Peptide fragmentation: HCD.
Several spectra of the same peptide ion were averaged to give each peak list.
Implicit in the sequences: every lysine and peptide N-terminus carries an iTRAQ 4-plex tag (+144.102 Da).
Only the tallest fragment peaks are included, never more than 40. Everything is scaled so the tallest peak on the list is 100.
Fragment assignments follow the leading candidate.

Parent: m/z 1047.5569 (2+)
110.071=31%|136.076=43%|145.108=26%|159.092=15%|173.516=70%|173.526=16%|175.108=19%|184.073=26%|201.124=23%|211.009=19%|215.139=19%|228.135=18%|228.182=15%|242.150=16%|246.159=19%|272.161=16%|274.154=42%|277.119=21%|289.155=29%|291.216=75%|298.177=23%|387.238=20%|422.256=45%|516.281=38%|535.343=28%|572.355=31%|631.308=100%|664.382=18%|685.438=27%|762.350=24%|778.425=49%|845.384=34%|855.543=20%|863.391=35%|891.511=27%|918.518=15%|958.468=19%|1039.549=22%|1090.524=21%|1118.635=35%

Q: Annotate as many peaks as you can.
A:
- 291.22: y1 +K
- 422.26: y2 +M
- 535.34: y3 +L
- 664.38: y4 +E
- 778.43: y5 +N
- 891.51: y6 +I
- 1118.64: y8 +NL
- 274.15: b1 +E
- 387.24: b2 +L
- 516.28: b3 +E
- 631.31: b4 +D
- 762.35: b5 +M
- 863.39: b6 +T
- 1090.52: b8 +IN
- 845.38: b6-H2O
- 958.47: b7-H2O
- 246.16: a1
- 215.14: int. TI
- 228.14: int. IN
- 145.11: intact tag

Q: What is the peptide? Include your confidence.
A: ELEDMTINLINELMK
Match probability: 99%

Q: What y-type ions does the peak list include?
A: y1, y2, y3, y4, y5, y6 and y8.

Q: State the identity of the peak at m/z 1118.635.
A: m/z 1118.635 = y8; the last 8 residues (NLINELMK), charge 1+.

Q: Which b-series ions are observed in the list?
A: b1, b2, b3, b4, b5, b6 and b8.